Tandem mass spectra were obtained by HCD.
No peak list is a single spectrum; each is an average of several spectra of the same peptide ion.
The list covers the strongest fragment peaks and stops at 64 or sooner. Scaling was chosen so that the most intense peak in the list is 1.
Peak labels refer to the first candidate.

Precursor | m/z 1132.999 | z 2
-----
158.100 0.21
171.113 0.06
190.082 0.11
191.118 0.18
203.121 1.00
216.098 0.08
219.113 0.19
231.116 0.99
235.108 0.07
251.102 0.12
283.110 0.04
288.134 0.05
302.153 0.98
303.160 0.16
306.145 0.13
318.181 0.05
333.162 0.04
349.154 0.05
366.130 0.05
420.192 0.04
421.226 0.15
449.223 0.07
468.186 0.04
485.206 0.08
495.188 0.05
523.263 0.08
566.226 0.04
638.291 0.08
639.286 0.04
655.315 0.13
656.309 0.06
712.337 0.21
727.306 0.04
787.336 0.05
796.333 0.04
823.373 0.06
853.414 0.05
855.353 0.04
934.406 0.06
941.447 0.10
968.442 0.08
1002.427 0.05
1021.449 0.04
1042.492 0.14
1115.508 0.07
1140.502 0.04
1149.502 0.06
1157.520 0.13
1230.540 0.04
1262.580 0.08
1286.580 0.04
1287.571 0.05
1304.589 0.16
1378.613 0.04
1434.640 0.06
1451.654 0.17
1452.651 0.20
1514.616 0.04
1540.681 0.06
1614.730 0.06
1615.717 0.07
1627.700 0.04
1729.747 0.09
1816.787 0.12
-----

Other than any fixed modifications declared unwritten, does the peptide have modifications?
Yes: deamidation on N6.

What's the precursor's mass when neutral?
Using (m/z − 1.00728) × 2, the mass is 2263.983 Da.

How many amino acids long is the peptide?
The peptide is 20 residues long.

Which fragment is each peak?
203.121 a2 | 231.116 b2 | 302.153 b3 | 712.337 y7 | 1452.651 y13 13C | 219.113 int(AF) | 191.118 int(AF-CO) | 1451.654 y13 | 303.160 b3 13C | 1304.589 y12 | 421.226 a4 | 1042.492 y10 | 1157.520 y11 | 655.315 y6 | 306.145 int(AFS) | 1816.787 y16 | 190.082 y2 | 941.447 y9 | 1729.747 y15 | 216.098 int(SQ) | 638.291 y6-NH3 | 235.108 int(FS) | 1615.717 y14 13C | 449.223 b4 | 1614.730 y14 | 1434.640 y13-NH3 | 823.373 y8-NH3 | 656.309 y6 13C | 171.113 int(VA) | 318.181 int(VAF) | 288.134 int(AFS-H2O) | 366.130 int(SN(+0.98)Y) | 1287.571 y12-NH3 | 1140.502 y11-NH3 | 796.333 b7-H2O | 639.286 y6-NH3 13C | 1286.580 y12-H2O

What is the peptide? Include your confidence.
MVAFSN(+0.98)YFFDTTQGHSQING - very strong

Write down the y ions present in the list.
y2, y6, y7, y9, y10, y11, y12, y13, y14, y15 and y16.

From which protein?
Tryptophanase (tnaA, P0A853), residues 128 to 147.

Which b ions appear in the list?
b2, b3 and b4.

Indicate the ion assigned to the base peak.
The ion a2 gives the peak at m/z 203.121; it corresponds to the first 2 residues (MV), charge 1+, minus CO.